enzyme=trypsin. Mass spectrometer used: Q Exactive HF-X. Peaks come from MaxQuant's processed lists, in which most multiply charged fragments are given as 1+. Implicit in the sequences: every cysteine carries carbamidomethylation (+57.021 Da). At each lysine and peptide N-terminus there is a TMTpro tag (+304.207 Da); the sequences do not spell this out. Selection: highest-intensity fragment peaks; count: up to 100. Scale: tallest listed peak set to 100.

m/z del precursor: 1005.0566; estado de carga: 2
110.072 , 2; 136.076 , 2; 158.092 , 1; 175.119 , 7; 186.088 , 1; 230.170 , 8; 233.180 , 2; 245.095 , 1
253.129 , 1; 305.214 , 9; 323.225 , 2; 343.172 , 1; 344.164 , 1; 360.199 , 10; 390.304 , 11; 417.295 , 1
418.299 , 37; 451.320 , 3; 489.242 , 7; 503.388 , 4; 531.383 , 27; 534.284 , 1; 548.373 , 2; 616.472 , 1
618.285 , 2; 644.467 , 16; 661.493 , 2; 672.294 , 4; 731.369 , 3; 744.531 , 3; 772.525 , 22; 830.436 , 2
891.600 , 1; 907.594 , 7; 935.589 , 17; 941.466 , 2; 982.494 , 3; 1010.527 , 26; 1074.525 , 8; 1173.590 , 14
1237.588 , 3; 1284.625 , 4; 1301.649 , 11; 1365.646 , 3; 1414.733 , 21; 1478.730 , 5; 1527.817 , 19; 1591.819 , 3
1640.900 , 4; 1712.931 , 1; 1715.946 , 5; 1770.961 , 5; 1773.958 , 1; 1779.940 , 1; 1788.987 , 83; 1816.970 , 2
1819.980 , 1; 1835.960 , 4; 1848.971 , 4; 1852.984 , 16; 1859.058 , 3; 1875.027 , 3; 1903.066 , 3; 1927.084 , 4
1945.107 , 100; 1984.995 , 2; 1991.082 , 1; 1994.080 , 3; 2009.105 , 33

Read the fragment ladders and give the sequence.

Precursor: m/z 1005.0566; charge: 2+; neutral mass: 2008.099 Da.

y series, C-terminal residue first, counted from water plus a proton (19.018):
y1 175.119: +156.101 = R
y3 360.199: +185.080 = a gap, perhaps A + N, or G + Q
y4 489.242: +129.043 = E
y5 618.285: +129.043 = E
y6 731.369: +113.084 = L/I
y7 830.436: +99.067 = V
y9 1074.525: +244.089 = a gap, perhaps D + E, or M(+15.99) + P
y10 1237.588: +163.063 = Y
y11 1365.646: +128.058 = Q
y12 1478.730: +113.084 = L/I
y13 1591.819: +113.089 = L/I
From: last y ion; to: whole peptide (MH+); difference: 417.29 = L/I with the terminal +304.21

In the b series, reading runs from the N-terminus and begins at a proton (1.007):
b1 418.299: +417.292 = L/I with the terminal +304.21
b2 531.383: +113.084 = L/I
b3 644.467: +113.084 = L/I
b4 772.525: +128.058 = Q
b5 935.589: +163.064 = Y

Together the steps give LLLQY<244.089>VLEE<185.080>R, with each open stretch written as its mass. Read L as L or I.

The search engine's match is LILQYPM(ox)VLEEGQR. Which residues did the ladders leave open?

244.089: PM(ox), 244.088 by calculation
185.080: GQ, 185.080 by calculation
Calculated mass 2008.099 Da; observed 2008.099 Da.

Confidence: 0.99
Marked peaks:
418.299 → b1
2009.105 → prec
531.383 → b2
1010.527 → y9-CH4SO
772.525 → b4
1414.733 → y12-CH4SO
1527.817 → y13-CH4SO
935.589 → b5
644.467 → b3
1173.590 → y10-CH4SO
1301.649 → y11-CH4SO
390.304 → a1
360.199 → y3
305.214 → whole tag
1074.525 → y9
489.242 → y4
907.594 → a5
175.119 → y1
1478.730 → y12
503.388 → a2
1591.819 → y13
1237.588 → y10
1365.646 → y11
731.369 → y6
744.531 → a4
1816.970 → b13-H2O
830.436 → y7
618.285 → y5
136.076 → imm. Y
616.472 → a3
344.164 → internal-PM(ox)V
158.092 → y1-NH3
343.172 → y3-NH3